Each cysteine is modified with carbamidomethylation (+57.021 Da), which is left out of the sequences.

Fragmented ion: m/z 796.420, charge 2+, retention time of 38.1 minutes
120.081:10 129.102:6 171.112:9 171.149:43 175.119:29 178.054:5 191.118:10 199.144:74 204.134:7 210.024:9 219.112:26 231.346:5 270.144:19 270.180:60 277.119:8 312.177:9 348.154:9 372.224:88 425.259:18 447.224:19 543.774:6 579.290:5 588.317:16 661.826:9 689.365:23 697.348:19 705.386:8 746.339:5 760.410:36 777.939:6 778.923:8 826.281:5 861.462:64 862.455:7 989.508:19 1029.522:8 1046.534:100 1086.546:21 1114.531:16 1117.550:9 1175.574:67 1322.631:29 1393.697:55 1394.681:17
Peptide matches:
* VVAFEGQTATYLHR, 0.90
Formula: C72H110N20O21
Calculated mass: 1590.8154 Da
Matched intensity: 76%
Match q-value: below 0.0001
Source protein: Elongation factor Ts (tsf, A0A9R0NTU0)
Species: Amycolatopsis mediterranei
Observed mass: 1590.825 Da
Stretches of unproven order: none
Fragment annotation: 120.081 = Imm-F; 171.112 = int(VA); 171.149 = a(2); 175.119 = y(1); 191.118 = int(AF-CO); 199.144 = b(2); 219.112 = int(AF); 270.180 = b(3); 277.119 = int(FE); 312.177 = y(2); 348.154 = int(AFE); 425.259 = y(3); 447.224 = int(VAFE); 579.290 = y(10)-H2O(2+); 588.317 = y(4); 661.826 = y(11)(2+); 689.365 = y(5); 697.348 = y(12)(2+); 760.410 = y(6); 861.462 = y(7); 989.508 = y(8); 1029.522 = y(9)-NH3; 1046.534 = y(9); 1175.574 = y(10); 1322.631 = y(11); 1393.697 = y(12)

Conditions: Organism: Amycolatopsis mediterranei S699. Recorded for this sample: material: cells. Enzymatic digestion was performed using trypsin. Instrument | Q Exactive.